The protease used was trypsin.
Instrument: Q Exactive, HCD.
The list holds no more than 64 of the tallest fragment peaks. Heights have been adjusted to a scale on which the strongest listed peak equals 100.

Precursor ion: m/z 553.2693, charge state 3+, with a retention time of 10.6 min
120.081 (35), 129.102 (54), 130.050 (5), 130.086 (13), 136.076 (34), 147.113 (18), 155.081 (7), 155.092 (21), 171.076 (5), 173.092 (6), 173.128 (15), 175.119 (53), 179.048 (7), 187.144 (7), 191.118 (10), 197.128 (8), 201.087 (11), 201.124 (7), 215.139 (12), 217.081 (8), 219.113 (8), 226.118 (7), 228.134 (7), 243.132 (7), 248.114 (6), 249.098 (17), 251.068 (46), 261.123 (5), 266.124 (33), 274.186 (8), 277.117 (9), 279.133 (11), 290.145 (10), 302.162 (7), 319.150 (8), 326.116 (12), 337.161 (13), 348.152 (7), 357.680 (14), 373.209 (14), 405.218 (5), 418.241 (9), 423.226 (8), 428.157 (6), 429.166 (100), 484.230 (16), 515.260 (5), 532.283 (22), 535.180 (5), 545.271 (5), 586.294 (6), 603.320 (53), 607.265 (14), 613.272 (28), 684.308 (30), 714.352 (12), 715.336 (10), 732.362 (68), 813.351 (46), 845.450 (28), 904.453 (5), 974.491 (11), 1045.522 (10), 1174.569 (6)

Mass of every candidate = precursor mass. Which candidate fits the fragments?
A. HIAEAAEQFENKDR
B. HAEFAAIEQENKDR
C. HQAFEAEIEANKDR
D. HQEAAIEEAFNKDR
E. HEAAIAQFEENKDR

C. Match counts for b and y ions: 5 for A, 4 for B, 18 for C, 5 for D and 4 for E.

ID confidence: confident, 99%
Marked peaks: {"y1 +R": 175.119, "y2 +D": 290.145, "y3 +K": 418.241, "y4 +N": 532.283, "y5 +A": 603.320, "y5^2": 302.162, "y6 +E": 732.362, "y7 +I": 845.450, "y7^2": 423.226, "y8 +E": 974.491, "y9 +A": 1045.522, "y10 +E": 1174.569, "b2 +HQ": 266.124, "b3 +A": 337.161, "b4 +F": 484.230, "b5 +E": 613.272, "b6 +A": 684.308, "b7 +E": 813.351, "y4-NH3": 515.260, "y5-NH3": 586.294, "y6-H2O": 714.352, "y6-NH3": 715.336, "y6-H2O^2": 357.680, "b2-H2O": 248.114, "b2-NH3": 249.098, "b3-H2O": 319.150, "int EA-CO": 173.092, "int AF-CO": 191.118, "int EA": 201.087, "int EI-CO": 215.139, "int AF": 219.113, "int EI": 243.132, "int FE": 277.117, "int AFE": 348.152, "imm(F)": 120.081}